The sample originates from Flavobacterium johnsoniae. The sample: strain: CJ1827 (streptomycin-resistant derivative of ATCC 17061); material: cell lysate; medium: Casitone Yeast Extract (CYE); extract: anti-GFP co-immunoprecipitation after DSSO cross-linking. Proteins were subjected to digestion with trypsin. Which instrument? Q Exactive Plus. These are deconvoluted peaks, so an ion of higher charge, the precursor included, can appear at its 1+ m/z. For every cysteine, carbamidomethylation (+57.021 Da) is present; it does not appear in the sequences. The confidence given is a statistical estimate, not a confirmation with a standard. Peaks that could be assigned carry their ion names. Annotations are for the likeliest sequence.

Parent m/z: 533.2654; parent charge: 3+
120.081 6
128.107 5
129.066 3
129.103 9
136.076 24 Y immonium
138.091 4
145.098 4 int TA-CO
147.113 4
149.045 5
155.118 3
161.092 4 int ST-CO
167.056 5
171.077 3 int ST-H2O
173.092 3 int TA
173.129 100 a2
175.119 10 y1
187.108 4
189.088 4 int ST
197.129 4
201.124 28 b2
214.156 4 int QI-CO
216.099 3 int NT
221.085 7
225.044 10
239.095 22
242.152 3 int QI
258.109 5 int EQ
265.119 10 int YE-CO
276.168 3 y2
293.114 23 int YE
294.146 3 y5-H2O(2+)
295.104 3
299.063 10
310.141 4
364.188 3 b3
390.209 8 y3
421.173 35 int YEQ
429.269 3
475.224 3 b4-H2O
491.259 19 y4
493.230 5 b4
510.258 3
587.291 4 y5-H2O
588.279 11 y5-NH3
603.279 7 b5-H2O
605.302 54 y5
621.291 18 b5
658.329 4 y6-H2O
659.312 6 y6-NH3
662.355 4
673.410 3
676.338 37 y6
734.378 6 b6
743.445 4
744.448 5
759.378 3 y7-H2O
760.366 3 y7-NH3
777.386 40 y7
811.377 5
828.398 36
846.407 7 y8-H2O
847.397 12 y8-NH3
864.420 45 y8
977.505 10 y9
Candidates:
#1 TVYEQISTANTNTR (very high)
Modified residues: none | Precursor error: +0.0 ppm | Matched intensity: 77% | Protein match: CubicO group peptidase, beta-lactamase class C family (SAMN05444388_102367, A0A1M5J3V2) | Residues: 217-230 | Protein's organism: Flavobacterium johnsoniae